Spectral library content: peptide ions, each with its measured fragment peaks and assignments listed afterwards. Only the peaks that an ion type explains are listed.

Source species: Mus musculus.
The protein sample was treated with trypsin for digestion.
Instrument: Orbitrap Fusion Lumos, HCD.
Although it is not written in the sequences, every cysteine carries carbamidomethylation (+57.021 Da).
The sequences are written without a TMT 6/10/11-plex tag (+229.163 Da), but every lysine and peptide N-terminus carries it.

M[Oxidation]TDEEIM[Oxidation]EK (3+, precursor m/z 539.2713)
230.170 58 whole tag
376.276 100 y1
377.206 9 b1
478.253 6 b2
487.308 17 y2-H2O
505.318 50 y2
529.282 34 b3-CH4SO
588.355 49 y3-CH4SO
593.280 19 b3
652.354 20 y3
658.324 21 b4-CH4SO
701.440 6 y4-CH4SO
722.322 25 b4
787.367 39 b5-CH4SO
823.372 8 a5
851.365 45 b5
Confidence in the match: 0.99

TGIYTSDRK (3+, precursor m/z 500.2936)
136.076 41 immonium Y
230.170 100 whole tag
258.179 4 y2-NH3++
266.692 39 y2++
331.218 7 b1
376.276 53 y1
388.240 23 b2
473.329 32 a3
494.290 13 precursor-H2O+++
515.351 13 y2-NH3
532.377 7 y2
562.301 14 b8++
584.830 14 y8++
630.377 17 y3-NH3
636.392 6 a4
664.387 29 b4
717.409 24 y4-NH3
747.423 4 b5-H2O
765.433 10 b5
818.457 17 y5-NH3
967.492 23 b7
981.520 15 y6-NH3
998.546 9 y6
1168.652 4 y8
Confidence in the match: 0.99